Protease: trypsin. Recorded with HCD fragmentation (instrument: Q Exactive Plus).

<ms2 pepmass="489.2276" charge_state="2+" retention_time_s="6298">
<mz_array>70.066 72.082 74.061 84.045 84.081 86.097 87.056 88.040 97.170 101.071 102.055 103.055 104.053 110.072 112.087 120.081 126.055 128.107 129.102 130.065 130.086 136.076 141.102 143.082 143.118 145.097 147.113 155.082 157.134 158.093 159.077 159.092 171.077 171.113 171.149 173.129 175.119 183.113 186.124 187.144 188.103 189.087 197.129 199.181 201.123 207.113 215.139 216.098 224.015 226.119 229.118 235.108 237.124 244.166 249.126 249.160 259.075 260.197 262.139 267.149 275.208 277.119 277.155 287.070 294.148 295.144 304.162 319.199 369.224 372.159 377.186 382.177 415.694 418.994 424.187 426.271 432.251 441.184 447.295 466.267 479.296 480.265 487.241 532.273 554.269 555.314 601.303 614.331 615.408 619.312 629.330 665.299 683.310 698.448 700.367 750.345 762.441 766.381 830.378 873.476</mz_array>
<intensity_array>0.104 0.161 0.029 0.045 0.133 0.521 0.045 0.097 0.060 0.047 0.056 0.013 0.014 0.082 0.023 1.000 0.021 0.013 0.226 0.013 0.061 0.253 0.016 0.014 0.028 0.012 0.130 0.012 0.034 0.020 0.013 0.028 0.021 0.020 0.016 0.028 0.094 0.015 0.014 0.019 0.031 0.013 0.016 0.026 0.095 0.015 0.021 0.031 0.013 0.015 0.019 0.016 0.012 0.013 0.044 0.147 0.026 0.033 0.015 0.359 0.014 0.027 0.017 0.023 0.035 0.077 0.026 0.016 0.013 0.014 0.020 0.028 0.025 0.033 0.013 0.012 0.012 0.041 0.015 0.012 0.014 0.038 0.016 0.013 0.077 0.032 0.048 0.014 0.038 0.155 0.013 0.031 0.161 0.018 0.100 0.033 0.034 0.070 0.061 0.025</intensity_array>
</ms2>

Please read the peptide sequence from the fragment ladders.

Taking the precursor at m/z 489.2276 with its charge of 2+, we get a neutral mass of 976.441 Da.

y series, C-terminal end first, starting from the mass of water plus a proton (19.018):
y1 147.113: +128.095 = K
y2 294.148: +147.035 = M(+15.99)
y3 441.184: +147.036 = M(+15.99)
y4 554.269: +113.085 = L/I
y5 683.310: +129.041 = E
y6 830.378: +147.068 = F
Final y -> MH+: 147.07 = F

b series (read from the N-terminus; start 1.007, a proton):
b2 295.144: +294.137 = possibly F + F
b3 424.187: +129.043 = E

Matched to FFELM(+15.99)M(+15.99)K, 976.440 Da calc. Telling L from I takes more than these masses.

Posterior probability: 99%
Annotated peaks: 84.045 is Imm-E-H2O; 84.081 is Imm-K-NH3; 86.097 is Imm-L/I; 102.055 is Imm-E; 104.053 is Imm-M; 120.081 is Imm-F; 129.102 is y1-H2O; 130.086 is y1-NH3; 147.113 is y1; 267.149 is a2; 277.119 is y2-NH3; 294.148 is y2; 295.144 is b2; 377.186 is y3-CH4SO; 415.694 is y6++; 424.187 is b3; 441.184 is y3; 554.269 is y4; 619.312 is y5-CH4SO; 665.299 is y5-H2O; 683.310 is y5; 766.381 is y6-CH4SO; 830.378 is y6